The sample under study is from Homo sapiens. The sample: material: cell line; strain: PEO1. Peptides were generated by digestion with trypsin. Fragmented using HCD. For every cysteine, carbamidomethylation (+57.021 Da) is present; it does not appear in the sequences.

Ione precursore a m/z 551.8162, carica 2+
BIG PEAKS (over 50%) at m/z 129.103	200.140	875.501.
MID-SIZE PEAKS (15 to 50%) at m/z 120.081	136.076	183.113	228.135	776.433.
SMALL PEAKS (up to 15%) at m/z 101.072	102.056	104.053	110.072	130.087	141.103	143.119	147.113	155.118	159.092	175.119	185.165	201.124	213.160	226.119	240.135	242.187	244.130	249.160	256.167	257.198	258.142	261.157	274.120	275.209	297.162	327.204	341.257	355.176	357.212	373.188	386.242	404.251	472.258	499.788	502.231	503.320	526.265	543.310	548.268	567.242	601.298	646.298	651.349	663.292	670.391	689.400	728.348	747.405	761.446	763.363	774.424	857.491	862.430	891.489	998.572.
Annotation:
  102.056 immonium E
  129.103 y1-H2O
  130.087 y1-NH3
  147.113 y1
  159.092 immonium W
  185.165 internal-IV-CO
  200.140 a2
  213.160 internal-IV
  228.135 b2
  257.198 y2-H2O
  274.120 internal-SW
  275.209 y2
  327.204 b3
  355.176 internal-VSW-H2O
  357.212 internal-VEK
  373.188 internal-VSW
  386.242 y3-H2O
  404.251 y3
  472.258 internal-VSWV
  502.231 internal-SWVE
  503.320 y4
  543.310 precursor-NH3^2
  689.400 y5
  776.433 y6
  857.491 y7-H2O
  875.501 y7
Best hit: NIVSWVEKK (0.99)
Calculated mass: 1101.6182 Da | Mass error: -0.4 ppm | Protein match: Rho GTPase-activating protein 29 (ARHGAP29, Q52LW3) | Residues: 221-229 | Observed mass: 1101.618 Da